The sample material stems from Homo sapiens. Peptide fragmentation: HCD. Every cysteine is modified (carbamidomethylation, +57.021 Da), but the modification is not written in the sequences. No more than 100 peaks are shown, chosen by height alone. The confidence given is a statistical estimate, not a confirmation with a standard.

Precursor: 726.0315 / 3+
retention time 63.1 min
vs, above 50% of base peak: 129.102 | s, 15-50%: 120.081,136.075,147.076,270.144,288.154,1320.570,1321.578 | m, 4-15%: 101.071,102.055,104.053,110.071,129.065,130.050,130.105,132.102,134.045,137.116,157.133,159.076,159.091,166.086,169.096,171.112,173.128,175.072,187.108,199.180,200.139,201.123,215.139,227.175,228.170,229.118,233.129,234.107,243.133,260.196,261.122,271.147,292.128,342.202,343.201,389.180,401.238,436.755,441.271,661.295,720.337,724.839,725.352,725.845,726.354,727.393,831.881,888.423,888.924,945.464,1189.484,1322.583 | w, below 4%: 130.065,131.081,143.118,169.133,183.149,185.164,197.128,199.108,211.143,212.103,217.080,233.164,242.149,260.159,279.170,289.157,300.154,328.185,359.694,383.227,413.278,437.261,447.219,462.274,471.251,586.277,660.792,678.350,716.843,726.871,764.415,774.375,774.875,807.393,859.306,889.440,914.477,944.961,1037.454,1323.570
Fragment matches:
- y1, 132.102
- y2, 260.196
- y4, 462.274
- y6, 678.350
- y7, 807.393
- y9, 1037.454
- y11, 1320.570
- y11^2, 660.792
- y13^2, 774.375
- y14^2, 831.881
- y15^2, 888.423
- y16^2, 944.961
- b2, 175.072
- b3, 288.154
- b4, 401.238
- b3-18, 270.144
- b4-18, 383.227
- a2, 147.076
- a3, 260.159
- internal LDV, 328.185
- internal LLD, 342.202
- internal LLDV, 441.271
- Imm-E, 102.055
- Imm-M, 104.053
- Imm-W, 159.091
- b3-18 13C, 271.147
- b3 13C, 289.157
- y13^2 13C, 774.875
- y15^2 13C, 888.924
- y16^2 13C, 945.464
- y11 13C, 1321.578
- y11 13C2, 1322.583
Rank 1: SSILLDVKPWDDETDMAKL
Conf.: confident, 99%
Close rivals: none
Modifications: none
Elemental formula: C96H154N22O33S
Mass error: -2.0 ppm
Bond coverage: 12 of 18
Protein match: Elongation factor 1-beta (EEF1B2, P24534)
Measured neutral mass: 2175.073 Da